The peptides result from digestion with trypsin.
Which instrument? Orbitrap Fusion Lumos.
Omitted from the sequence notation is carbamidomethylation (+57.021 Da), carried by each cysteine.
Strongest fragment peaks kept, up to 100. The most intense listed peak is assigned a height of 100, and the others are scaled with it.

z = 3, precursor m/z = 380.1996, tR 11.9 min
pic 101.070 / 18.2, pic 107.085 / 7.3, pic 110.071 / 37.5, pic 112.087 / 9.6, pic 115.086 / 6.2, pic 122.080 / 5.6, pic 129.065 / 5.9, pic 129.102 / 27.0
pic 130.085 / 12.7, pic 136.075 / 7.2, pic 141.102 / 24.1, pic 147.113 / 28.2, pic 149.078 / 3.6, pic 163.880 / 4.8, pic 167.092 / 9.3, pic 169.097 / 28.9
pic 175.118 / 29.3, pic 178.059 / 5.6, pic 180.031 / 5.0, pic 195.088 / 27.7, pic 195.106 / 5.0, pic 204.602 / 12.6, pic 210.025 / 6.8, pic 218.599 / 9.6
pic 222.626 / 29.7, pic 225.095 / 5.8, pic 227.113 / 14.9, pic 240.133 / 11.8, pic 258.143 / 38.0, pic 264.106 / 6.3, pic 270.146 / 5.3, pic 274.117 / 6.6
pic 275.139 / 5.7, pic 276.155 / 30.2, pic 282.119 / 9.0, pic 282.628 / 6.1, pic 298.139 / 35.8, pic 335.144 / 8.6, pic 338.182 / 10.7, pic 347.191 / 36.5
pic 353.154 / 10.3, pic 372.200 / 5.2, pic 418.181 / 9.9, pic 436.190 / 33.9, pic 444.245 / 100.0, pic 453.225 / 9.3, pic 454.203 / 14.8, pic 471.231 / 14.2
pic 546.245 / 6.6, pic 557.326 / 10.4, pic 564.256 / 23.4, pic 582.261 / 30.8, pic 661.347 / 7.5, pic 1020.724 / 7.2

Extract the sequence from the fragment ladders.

The precursor has m/z 380.1996 and charge 3+, which gives a neutral mass of 1137.577 Da.

Start at 19.018 (water plus a proton) and follow the y series from the C-terminus:
y1 147.113: +128.095 = K
y2 276.155: +129.042 = E
y3 347.191: +71.036 = A
y4 444.245: +97.054 = P
y5 557.326: +113.081 = L/I
The gap from the last y ion to the whole peptide (MH+) is 581.26, which corresponds to residues not identified by this step

From a start of one proton (1.007), the b ions read from the N-terminal end:
b2 195.088: +194.081 = a gap that fits G + H (order open)
b3 282.119: +87.031 = S
b4 353.154: +71.035 = A
b5 454.203: +101.049 = T
b6 582.261: +128.058 = Q

Together the steps give <194.081>SATQLPAEK, with each open stretch written as its mass. L stands for leucine or isoleucine, which have the same mass.

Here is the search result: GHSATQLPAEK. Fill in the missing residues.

194.081 = GH (calculated 194.080)
Calculated mass 1137.578 Da; observed 1137.577 Da.

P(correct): 99%
Peak labels:
mz,ion
444.245,y4
258.143,y2-H2O
110.071,H immonium
347.191,y3
298.139,PAE internal
436.190,b5-H2O
582.261,b6
276.155,y2
222.626,y4^2
169.097,PA internal
147.113,y1
195.088,b2
129.102,y1-H2O
141.102,PA-CO internal
564.256,b6-H2O
101.070,Q immonium
454.203,b5
130.085,y1-NH3
557.326,y5
353.154,b4
218.599,b5-H2O^2
167.092,a2
282.119,b3
335.144,b4-H2O
264.106,b3-H2O
282.628,b6-H2O^2